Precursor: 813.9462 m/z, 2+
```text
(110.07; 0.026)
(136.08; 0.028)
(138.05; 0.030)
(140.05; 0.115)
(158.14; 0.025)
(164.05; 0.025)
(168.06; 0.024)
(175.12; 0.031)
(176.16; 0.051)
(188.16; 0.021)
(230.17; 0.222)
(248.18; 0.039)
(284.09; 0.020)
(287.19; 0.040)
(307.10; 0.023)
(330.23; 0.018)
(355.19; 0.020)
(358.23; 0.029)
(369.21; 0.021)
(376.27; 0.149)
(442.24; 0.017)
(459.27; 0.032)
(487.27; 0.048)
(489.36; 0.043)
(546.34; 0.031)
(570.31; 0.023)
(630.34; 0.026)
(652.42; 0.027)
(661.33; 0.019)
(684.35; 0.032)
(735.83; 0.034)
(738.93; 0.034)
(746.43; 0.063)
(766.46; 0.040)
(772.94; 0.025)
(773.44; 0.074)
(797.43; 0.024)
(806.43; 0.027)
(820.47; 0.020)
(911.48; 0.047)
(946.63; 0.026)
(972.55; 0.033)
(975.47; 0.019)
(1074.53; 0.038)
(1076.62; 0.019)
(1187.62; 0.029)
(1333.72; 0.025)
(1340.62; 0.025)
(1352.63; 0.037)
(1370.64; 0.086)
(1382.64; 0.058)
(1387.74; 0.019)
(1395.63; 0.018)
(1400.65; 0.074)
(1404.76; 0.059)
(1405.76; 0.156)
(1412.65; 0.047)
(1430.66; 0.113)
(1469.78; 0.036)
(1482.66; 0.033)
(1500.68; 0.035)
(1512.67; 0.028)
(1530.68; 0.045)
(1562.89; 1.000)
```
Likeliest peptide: [TMT6plex]-GAEM[Oxidation]NLNYIK[TMT6plex], probability 90%
Mods: a TMT 6/10/11-plex tag on the N-terminus, oxidation on M4 and a TMT 6/10/11-plex tag on K10
Formula: C66[13C]8H121N15[15N]2O21S
Intensity explained: 25%
Backbone bonds with an ion: 7 of 9
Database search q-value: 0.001
Organism: Nematostella vectensis
Order not shown by the fragments: M4-L6
Ion assignments: 136.08 (immonium Y) | 230.17 (whole tag) | 287.19 (b1+) | 330.23 (a2+) | 358.23 (b2+) | 376.27 (y1+) | 459.27 (a3+) | 487.27 (b3+) | 489.36 (y2+) | 570.31 (b4-CH4SO+) | 652.42 (y3+) | 684.35 (b5-CH4SO+) | 766.46 (y4+) | 797.43 (b6-CH4SO+) | 911.48 (b7-CH4SO+) | 975.47 (b7+) | 1074.53 (b8-CH4SO+) | 1076.62 (y7-CH4SO+) | 1187.62 (b9-CH4SO+)

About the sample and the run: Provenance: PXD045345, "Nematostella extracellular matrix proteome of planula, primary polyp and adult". Organism of origin: Nematostella vectensis. Recorded for this sample: material: decellularized mesoglea (extracellular matrix). The digest was prepared with trypsin. Acquisition instrument: Q Exactive.